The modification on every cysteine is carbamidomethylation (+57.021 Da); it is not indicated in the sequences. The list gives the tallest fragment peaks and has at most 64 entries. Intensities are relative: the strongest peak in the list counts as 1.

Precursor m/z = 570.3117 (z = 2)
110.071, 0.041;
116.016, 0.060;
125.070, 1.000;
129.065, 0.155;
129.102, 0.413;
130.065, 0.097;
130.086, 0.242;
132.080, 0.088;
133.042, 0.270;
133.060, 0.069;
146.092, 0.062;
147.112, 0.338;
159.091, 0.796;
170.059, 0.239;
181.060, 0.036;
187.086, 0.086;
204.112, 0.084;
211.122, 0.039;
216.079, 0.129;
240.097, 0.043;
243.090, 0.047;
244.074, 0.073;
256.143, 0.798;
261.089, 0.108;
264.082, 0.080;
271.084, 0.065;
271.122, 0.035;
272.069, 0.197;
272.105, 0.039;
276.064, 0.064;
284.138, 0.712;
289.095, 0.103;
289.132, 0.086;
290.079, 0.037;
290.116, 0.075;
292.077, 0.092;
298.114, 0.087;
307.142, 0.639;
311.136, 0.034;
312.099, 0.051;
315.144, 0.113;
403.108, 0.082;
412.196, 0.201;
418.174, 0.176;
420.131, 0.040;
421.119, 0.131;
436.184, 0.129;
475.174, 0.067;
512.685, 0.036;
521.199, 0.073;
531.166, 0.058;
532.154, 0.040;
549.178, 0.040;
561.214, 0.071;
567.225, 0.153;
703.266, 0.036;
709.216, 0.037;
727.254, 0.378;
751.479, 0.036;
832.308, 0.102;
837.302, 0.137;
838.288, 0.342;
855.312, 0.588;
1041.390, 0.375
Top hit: not identified
Neutral mass: 1138.609 Da

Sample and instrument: The sample was sourced from Homo sapiens. Digestion protease: trypsin. The measurements used Q Exactive as the mass spectrometer and HCD for fragmentation.